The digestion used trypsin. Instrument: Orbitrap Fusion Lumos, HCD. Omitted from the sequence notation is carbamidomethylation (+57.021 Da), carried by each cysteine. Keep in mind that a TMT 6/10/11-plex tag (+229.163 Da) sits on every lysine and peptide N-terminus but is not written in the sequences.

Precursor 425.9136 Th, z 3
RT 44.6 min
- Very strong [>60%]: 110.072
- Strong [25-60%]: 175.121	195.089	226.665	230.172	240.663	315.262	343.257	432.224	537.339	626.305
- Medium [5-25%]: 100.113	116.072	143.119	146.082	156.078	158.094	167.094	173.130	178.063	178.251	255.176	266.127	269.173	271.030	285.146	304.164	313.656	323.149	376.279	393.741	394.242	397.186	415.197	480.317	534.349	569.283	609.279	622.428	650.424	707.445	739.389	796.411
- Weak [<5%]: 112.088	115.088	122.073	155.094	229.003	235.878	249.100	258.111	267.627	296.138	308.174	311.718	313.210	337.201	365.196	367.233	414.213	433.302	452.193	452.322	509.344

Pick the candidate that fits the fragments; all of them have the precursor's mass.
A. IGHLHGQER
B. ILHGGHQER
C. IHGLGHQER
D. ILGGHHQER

C = IHGLGHQER. Matching the b and y ions to the spectrum gives 11 for A, 10 for B, 16 for C and 7 for D.

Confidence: 0.99
Assignments: 110.072 imm H | 112.088 imm R-NH3 | 158.094 y1-NH3+ | 167.094 int. HG-CO | 175.121 y1+ | 195.089 int. HG | 230.172 cleaved tag | 240.663 b2++ | 258.111 int. QE | 266.127 int. HQ | 269.173 b3++ | 285.146 y4++ | 304.164 y2+ | 308.174 int. HGL | 313.656 y5++ | 315.262 a1+ | 323.149 int. GHQ | 343.257 b1+ | 365.196 int. HGLG | 414.213 y3-H2O+ | 415.197 y3-NH3+ | 432.224 y3+ | 452.193 int. GHQE | 452.322 a2+ | 480.317 b2+ | 509.344 a3+ | 537.339 b3+ | 569.283 y4+ | 609.279 y5-NH3+ | 622.428 a4+ | 626.305 y5+ | 650.424 b4+ | 707.445 b5+ | 739.389 y6+ | 796.411 y7+